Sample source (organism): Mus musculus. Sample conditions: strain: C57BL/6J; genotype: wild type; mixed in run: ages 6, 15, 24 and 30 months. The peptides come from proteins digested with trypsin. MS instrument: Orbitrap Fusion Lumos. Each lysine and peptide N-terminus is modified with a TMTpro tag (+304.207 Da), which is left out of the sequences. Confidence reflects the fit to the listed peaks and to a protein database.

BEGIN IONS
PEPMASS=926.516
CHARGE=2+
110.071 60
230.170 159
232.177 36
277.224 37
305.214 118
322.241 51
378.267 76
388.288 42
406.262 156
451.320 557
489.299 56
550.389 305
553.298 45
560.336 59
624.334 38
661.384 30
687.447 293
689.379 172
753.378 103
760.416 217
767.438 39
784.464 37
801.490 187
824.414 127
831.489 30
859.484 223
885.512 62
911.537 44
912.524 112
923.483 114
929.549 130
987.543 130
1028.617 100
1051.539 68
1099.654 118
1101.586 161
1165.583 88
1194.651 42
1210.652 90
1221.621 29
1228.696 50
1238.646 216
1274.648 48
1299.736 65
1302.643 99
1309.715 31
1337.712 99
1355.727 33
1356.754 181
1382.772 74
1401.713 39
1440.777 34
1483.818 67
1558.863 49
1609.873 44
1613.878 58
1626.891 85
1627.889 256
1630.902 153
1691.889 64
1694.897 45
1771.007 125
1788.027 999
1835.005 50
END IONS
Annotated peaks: y1 +K = 451.320, y2 +V = 550.389, y3 +H = 687.447, y4 +N = 801.490, y5 +Q = 929.549, y6 +V = 1028.617, y7 +A = 1099.654, y8 +E = 1228.696, y9 +A = 1299.736, b1 +T = 406.262, b2 +M(+15.99) = 553.298, b3 +A = 624.334, b4 +E = 753.378, b5 +A = 824.414, b6 +V = 923.483, b7 +Q = 1051.539, b8 +N = 1165.583, b9 +H = 1302.643, b10 +V = 1401.713, y4-NH3 = 784.464, y5-NH3 = 912.524, y10-CH4SO = 1382.772, b2-CH4SO = 489.299, b3-CH4SO = 560.336, b4-CH4SO = 689.379, b5-CH4SO = 760.416, b6-CH4SO = 859.484, b7-CH4SO = 987.543, b8-CH4SO = 1101.586, b9-CH4SO = 1238.646, b10-CH4SO = 1337.712, a1 = 378.267, a9 = 1274.648, imm H = 110.071, whole tag = 305.214
Match: TM(+15.99)AEAVQNHVK (near certain, 99%)
Calculated monoisotopic mass: 1851.0170 Da
Intensity explained: 60%
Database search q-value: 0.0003
Order not shown by the fragments: none